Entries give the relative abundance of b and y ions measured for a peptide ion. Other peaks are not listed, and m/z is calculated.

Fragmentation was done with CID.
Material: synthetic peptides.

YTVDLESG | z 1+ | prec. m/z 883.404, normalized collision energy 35
265.118; 3% [b2]
292.114; 2% [y3]
405.198; 3% [y4]
479.214; 18% [b4]
520.225; 8% [y5]
592.298; 36% [b5]
619.293; 11% [y6]
720.341; 8% [y7]
721.340; 100% [b6]
808.372; 59% [b7]

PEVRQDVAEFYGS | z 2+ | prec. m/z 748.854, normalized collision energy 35
227.103; 3% [b2]
326.135; 13% [y3]
363.182; 2% [b6 2+]
412.717; 4% [b7 2+]
448.235; 6% [b8 2+]
473.203; 17% [y4]
482.272; 6% [b4]
512.757; 49% [b9 2+]
586.273; 100% [y10 2+]
602.246; 12% [y5]
610.331; 8% [b5]
635.807; 10% [y11 2+]
667.822; 89% [b11 2+]
673.283; 20% [y6]
696.333; 77% [b12 2+]
700.328; 5% [y12 2+]
725.358; 18% [b6]
772.351; 5% [y7]
824.426; 47% [b7]
895.463; 35% [b8]
1015.437; 2% [y9]
1024.506; 77% [b9]
1171.574; 63% [b10]
1270.606; 5% [y11]
1334.638; 3% [b11]

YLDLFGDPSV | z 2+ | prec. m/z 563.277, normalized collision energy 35
205.118; 18% [y2]
302.171; 40% [y3]
392.182; 10% [b3]
417.198; 30% [y4]
474.219; 73% [y5]
505.266; 100% [b4]
621.288; 48% [y6]
652.334; 88% [b5]
709.356; 25% [b6]
734.372; 8% [y7]
824.383; 38% [b7]
849.399; 8% [y8]
921.435; 8% [b8]
1008.467; 25% [b9]

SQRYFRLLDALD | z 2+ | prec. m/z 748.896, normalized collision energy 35
372.199; 2% [b3]
419.720; 3% [b6 2+]
476.262; 1% [b7 2+]
532.804; 4% [b8 2+]
546.277; 1% [y5]
590.317; 100% [b9 2+]
625.836; 15% [b10 2+]
641.351; 2% [y10 2+]
659.361; 2% [y6]
682.331; 19% [b5]
705.380; 1% [y11 2+]
815.462; 1% [y7]
838.432; 1% [b6]
962.531; 2% [y8]
1125.594; 4% [y9]

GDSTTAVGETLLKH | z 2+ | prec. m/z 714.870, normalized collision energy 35
284.172; 7% [y2]
361.135; 3% [b4]
397.256; 7% [y3]
399.229; 2% [y7 2+]
448.764; 1% [y8 2+]
462.183; 4% [b5]
484.282; 2% [y9 2+]
510.340; 5% [y4]
533.220; 6% [b6]
534.806; 12% [y10 2+]
585.330; 8% [y11 2+]
611.388; 18% [y5]
628.846; 78% [y12 2+]
632.289; 9% [b7]
686.359; 5% [y13 2+]
689.310; 1% [b8]
740.430; 8% [y6]
797.452; 100% [y7]
818.353; 3% [b9]
896.520; 54% [y8]
919.400; 2% [b10]
967.557; 37% [y9]
1032.484; 5% [b11]
1068.605; 17% [y10]
1145.568; 13% [b12]
1169.652; 2% [y11]
1256.684; 2% [y12]
1273.663; 14% [b13]

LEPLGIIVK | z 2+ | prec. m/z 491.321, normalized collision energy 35
243.134; 34% [b2]
370.257; 99% [y7 2+]
453.271; 1% [b4]
529.371; 3% [y5]
739.508; 100% [y7]

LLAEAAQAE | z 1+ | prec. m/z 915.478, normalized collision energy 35
347.156; 2% [y3]
418.193; 2% [y4]
427.255; 2% [b4]
489.230; 4% [y5]
498.292; 12% [b5]
569.329; 31% [b6]
618.273; 8% [y6]
689.310; 8% [y7]
697.388; 66% [b7]
768.425; 100% [b8]

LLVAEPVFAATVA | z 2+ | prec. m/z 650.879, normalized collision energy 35
432.245; 40% [y5]
526.324; 100% [b5]
579.314; 60% [y6]
623.376; 40% [b6]
722.445; 40% [b7]
775.435; 100% [y8]
869.513; 60% [b8]
940.550; 40% [b9]
1011.587; 40% [b10]
1112.635; 60% [b11]

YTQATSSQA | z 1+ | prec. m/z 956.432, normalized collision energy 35
393.177; 3% [b3]
464.214; 4% [b4]
493.225; 9% [y5]
564.262; 7% [y6]
565.262; 13% [b5]
652.294; 17% [b6]
692.321; 12% [y7]
739.326; 19% [b7]
793.369; 1% [y8]
867.384; 100% [b8]

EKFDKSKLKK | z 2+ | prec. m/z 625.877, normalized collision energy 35
258.145; 6% [b2]
275.208; 12% [y2]
388.292; 12% [y3]
405.213; 12% [b3]
423.774; 19% [y7 2+]
497.308; 12% [y8 2+]
520.240; 25% [b4]
552.824; 100% [b9 2+]
561.356; 75% [y9 2+]
603.419; 25% [y5]
731.514; 25% [y6]
846.541; 12% [y7]
863.462; 6% [b7]
976.546; 12% [b8]
993.609; 25% [y8]
1104.641; 31% [b9]

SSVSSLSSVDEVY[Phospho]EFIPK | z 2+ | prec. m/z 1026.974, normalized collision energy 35
357.250; 8% [y3]
361.172; 2% [b4]
448.204; 2% [b5]
504.318; 10% [y4]
561.288; 10% [b6]
633.361; 13% [y5]
648.320; 5% [b7]
703.318; 2% [y11 2+]
735.352; 4% [b8]
746.834; 3% [y12 2+]
803.376; 3% [y13 2+]
834.420; 11% [b9]
846.892; 8% [y14 2+]
876.390; 60% [y6]
890.408; 17% [y15 2+]
939.942; 10% [y16 2+]
949.447; 16% [b10]
975.459; 33% [y7]
983.458; 11% [y17 2+]
1078.490; 8% [b11]
1104.501; 5% [y8]
1177.558; 12% [b12]
1219.528; 100% [y9]
1318.597; 22% [y10]
1405.629; 38% [y11]
1420.588; 8% [b13]
1492.661; 53% [y12]
1549.630; 7% [b14]
1605.745; 6% [y13]
1692.777; 6% [y14]
1696.699; 9% [b15]
1779.809; 4% [y15]
1809.783; 40% [b16]
1878.877; 1% [y16]